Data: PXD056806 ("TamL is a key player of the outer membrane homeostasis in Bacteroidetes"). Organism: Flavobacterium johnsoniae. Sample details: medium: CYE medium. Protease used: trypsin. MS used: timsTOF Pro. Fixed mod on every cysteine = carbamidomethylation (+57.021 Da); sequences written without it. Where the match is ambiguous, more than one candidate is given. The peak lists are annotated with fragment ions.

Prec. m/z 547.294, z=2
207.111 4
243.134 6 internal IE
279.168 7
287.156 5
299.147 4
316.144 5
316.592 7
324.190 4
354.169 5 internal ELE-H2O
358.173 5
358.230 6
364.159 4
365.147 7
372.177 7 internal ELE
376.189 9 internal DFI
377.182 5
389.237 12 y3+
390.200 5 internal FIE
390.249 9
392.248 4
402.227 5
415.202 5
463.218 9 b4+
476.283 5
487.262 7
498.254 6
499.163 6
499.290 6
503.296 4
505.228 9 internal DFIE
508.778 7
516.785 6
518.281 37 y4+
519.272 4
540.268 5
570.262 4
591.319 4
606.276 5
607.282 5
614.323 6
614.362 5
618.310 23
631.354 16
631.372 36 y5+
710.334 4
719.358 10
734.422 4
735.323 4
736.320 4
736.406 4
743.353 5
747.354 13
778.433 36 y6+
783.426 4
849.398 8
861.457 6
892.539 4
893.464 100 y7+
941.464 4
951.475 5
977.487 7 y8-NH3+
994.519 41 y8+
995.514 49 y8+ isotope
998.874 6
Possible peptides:
1. VTDFIELEK (confident, 99%)
Chemical formula: C50H80N10O17; Theoretical neutral mass: 1092.5703 Da; Share of listed intensity explained: 56%; Bond coverage: 6 of 8; Source protein: Outer membrane protein TolC (SAMN05444388_102476, A0A1M5JCZ8); Position in protein: 173-181; Species: Flavobacterium johnsoniae; Precursor neutral mass: 1092.573 Da; Residues whose order the peaks leave open: L7-K9